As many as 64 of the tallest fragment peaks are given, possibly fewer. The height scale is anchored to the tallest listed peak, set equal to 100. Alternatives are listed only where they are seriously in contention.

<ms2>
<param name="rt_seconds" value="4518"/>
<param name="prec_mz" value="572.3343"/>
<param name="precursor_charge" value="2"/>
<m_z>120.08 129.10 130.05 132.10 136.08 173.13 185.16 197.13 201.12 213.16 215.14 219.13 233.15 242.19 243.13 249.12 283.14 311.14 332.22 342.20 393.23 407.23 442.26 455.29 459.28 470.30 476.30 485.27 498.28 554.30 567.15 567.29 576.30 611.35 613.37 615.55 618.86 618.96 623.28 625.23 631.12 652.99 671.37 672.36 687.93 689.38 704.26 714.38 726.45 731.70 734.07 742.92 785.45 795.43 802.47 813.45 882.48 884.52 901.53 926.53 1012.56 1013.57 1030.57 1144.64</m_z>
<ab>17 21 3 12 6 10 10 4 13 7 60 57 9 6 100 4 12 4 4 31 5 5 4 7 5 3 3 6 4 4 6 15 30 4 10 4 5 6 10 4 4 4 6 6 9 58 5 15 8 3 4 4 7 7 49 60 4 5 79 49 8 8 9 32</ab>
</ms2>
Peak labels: {"y1 +L": 132.10, "y2 +S": 219.13, "y5 +KDN": 576.30, "y6 +I": 689.38, "y7 +I": 802.47, "y8 +V": 901.53, "y9 +E": 1030.57, "b2 +LE": 243.13, "b3 +V": 342.20, "b4 +I": 455.29, "b9": 1012.56, "y2-H2O": 201.12, "y6-H2O": 671.37, "y6-NH3": 672.36, "y8-H2O²⁺": 442.26, "b9-NH3²⁺": 498.28, "a2": 215.14, "internal VI-CO": 185.16, "internal VI": 213.16, "internal IK": 242.19, "internal IIKD": 470.30, "b9 M+1": 1013.57}
Sequence: LEVIIKDNSL
Probability: 0.99
Runners-up: none
Formula: C51H90N12O17; Monoisotopic mass: 1142.6547 Da; Precursor error: -0.6 ppm; Bonds covered: 7 of 9; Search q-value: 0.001; Protein: Cyclin-dependent kinase 7 (CDK7, P50613); Location: 98-107; Species: Homo sapiens; Residues the ladder does not order: K6-N8

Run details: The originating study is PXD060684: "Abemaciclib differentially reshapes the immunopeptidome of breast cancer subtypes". This one is from Homo sapiens. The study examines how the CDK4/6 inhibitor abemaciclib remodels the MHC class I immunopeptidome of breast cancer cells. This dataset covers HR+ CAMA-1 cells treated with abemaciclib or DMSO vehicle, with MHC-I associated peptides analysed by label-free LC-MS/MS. Conditions of this sample: strain: CAMA-1; material: cell line; health: breast adenocarcinoma (HR+); treatment: abemaciclib. Peptides analyzed as is, no protease digest. The instrument in this experiment was LTQ FT.